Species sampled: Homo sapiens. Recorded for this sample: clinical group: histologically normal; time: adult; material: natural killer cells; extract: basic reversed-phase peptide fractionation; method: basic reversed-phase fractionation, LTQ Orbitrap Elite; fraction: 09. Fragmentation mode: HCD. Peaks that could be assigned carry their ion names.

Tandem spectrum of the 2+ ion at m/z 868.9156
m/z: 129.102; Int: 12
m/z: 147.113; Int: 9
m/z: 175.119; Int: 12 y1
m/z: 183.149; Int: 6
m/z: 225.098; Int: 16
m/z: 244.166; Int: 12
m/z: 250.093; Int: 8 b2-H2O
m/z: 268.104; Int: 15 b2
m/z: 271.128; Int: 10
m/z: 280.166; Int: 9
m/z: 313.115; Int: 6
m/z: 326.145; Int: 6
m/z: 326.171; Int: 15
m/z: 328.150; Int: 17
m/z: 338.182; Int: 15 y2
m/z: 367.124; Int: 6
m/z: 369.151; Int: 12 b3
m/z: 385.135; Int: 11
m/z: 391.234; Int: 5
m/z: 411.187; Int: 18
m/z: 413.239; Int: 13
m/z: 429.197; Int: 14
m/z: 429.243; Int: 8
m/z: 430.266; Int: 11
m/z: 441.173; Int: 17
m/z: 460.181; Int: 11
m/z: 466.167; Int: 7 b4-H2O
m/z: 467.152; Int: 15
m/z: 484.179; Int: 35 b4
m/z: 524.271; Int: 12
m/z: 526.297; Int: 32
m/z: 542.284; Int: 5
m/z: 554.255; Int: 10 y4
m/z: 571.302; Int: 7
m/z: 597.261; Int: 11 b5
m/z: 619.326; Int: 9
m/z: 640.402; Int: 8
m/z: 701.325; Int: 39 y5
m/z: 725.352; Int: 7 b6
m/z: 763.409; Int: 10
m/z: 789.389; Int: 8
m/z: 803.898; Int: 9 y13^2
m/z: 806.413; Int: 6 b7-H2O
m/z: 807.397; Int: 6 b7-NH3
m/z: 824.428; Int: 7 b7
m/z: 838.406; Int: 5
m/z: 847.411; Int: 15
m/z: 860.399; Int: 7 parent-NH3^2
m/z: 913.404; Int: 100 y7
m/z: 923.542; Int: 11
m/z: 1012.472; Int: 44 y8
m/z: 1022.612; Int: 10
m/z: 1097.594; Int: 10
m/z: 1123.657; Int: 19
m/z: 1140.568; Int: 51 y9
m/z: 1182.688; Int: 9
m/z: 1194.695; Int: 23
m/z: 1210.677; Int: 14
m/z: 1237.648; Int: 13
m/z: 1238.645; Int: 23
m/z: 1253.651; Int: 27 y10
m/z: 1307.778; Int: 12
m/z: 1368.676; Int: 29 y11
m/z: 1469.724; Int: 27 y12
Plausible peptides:
1. (+43.01)-SHTDIKVPDFSEYR: very strong
PTMs: carbamylation on the N-terminus | Monoisotopic mass: 1735.8166 Da | Error: +0.0 ppm | Measured neutral mass: 1735.817 Da | Residues the ladder does not order: P8-D9, S11-E12